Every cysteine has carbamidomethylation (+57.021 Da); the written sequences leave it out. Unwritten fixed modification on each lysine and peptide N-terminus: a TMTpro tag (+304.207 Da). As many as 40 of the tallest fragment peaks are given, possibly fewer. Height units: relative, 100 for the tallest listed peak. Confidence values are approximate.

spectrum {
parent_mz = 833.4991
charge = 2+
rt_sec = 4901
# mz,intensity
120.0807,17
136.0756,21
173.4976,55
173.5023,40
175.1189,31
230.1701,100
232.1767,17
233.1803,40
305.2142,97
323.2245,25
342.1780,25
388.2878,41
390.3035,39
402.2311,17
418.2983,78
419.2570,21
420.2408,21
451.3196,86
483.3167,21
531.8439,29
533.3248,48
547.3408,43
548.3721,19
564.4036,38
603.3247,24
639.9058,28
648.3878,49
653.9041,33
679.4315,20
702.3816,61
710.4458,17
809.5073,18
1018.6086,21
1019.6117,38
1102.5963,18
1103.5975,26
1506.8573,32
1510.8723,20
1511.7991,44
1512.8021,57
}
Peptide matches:
1) LETPLEDIK, probability 99%
Molecular formula: C63[13C]14H130N12[15N]4O23 | Bond coverage: 6 of 8 | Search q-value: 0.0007 | Source protein: Interferon gamma inducible protein, isoform CRA_a (Ifi47, A6HDU9) | Position in protein: 351-359 | Precursor neutral mass: 1664.984 Da | Order not shown by the fragments: P4-E6
Fragment ions:
  305.2142 intact tag
  390.3035 a1
  418.2983 b1
  451.3196 y1
  547.3408 b2
  564.4036 y2
  648.3878 b3
  679.4315 y3
  1018.6086 y6
  1102.5963 b7

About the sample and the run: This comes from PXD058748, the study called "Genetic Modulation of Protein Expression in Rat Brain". The sample is from Rattus norvegicus. Conditions of this sample: material: whole brain. Proteins were cut into peptides with trypsin. Mass spectrometer: Orbitrap Fusion. Fragmentation method: HCD.